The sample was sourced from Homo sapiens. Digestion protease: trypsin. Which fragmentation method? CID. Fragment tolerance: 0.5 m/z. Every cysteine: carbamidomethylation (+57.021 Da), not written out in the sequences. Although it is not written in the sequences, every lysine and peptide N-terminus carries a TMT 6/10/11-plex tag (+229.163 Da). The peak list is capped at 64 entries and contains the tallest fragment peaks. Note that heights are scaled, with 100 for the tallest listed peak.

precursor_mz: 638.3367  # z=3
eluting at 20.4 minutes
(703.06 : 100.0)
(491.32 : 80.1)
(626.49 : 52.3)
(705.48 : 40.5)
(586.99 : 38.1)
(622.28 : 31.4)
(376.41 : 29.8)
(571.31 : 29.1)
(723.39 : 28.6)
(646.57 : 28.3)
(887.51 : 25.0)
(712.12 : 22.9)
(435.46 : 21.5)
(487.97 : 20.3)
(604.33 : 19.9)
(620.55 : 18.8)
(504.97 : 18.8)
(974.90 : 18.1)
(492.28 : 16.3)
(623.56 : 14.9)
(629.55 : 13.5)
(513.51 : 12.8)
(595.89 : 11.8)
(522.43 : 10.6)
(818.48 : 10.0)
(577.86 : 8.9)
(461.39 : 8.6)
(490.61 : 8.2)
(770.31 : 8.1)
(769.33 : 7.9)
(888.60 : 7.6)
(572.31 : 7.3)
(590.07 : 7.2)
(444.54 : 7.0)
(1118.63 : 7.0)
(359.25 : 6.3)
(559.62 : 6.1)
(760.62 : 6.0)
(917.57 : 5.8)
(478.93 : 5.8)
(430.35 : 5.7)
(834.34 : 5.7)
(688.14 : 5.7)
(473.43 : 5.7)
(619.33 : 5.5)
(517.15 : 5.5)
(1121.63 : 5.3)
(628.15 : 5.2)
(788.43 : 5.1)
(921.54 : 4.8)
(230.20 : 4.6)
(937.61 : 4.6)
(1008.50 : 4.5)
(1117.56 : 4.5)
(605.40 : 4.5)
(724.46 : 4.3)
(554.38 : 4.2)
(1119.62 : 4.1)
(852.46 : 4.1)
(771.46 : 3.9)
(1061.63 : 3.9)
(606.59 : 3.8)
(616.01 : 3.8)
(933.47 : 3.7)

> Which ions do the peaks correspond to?
| m/z | ion |
|---|---|
| 359.25 | y1-NH3 |
| 376.41 | y1 |
| 430.35 | b2 |
| 435.46 | b7-H2O++ |
| 487.97 | b8++ |
| 491.32 | y2 |
| 492.28 | y2 iso1 |
| 504.97 | y7-H2O++ |
| 522.43 | b9-H2O++ |
| 586.99 | b10-H2O++ |
| 595.89 | b10++ |
| 604.33 | b4 |
| 622.28 | y3 |
| 646.57 | b11++ or y10-H2O++ |
| 703.06 | b12-H2O++ |
| 712.12 | b12++ |
| 723.39 | y4 |
| 724.46 | y4 iso1 |
| 769.33 | b13++ |
| 788.43 | b6 |
| 834.34 | y5-H2O |
| 852.46 | y5 |
| 887.51 | b7 |
| 888.60 | b7 iso1 |
| 921.54 | y6-H2O |
| 1008.50 | y7-H2O |
| 1061.63 | b9 |

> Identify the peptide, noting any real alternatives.
- SISSPSVSSETMDK (confidence 0.99)

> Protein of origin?
E3 SUMO-protein ligase RanBP2 (RANBP2, P49792), residues 2802 to 2815.

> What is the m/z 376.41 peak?
Ion: y1. m/z: 376.41. Corresponds to the last residue (K), charge 1+.

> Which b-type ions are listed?
b2, b4, b6, b7, b8, b9, b10, b12 and b13.

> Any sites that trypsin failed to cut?
None were missed.